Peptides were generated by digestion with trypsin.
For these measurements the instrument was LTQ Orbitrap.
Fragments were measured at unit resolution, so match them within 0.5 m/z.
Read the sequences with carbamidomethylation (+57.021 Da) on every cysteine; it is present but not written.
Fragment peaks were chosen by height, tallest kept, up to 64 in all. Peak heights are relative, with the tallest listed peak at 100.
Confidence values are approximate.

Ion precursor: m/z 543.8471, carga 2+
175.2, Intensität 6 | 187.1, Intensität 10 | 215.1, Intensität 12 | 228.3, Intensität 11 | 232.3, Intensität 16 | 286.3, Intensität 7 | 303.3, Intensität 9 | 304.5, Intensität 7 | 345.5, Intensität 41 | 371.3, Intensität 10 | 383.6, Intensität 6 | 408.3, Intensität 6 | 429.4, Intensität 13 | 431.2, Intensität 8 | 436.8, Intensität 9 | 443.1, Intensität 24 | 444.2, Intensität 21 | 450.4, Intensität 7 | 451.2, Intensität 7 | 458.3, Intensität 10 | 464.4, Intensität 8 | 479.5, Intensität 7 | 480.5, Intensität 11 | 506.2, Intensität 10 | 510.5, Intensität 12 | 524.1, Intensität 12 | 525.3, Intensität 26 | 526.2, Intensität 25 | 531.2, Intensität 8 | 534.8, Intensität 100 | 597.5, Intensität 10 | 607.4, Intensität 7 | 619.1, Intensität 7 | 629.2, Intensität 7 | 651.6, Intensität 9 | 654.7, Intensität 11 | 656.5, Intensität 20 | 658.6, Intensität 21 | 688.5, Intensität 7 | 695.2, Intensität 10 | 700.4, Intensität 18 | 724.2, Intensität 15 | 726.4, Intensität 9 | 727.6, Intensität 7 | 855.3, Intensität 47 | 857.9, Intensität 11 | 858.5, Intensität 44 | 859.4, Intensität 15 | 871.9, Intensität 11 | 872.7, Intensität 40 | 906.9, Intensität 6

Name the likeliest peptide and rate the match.
TLTLLSLIGR (very high, 99%)

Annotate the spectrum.
175.2 -> y1+ | 187.1 -> a2+ | 215.1 -> b2+ | 232.3 -> y2+ | 345.5 -> y3+ | 429.4 -> b4+ | 436.8 -> y8++ | 458.3 -> y4+ | 534.8 -> parent-H2O++ | 629.2 -> b6+ | 658.6 -> y6+ | 855.3 -> b8+ | 872.7 -> y8+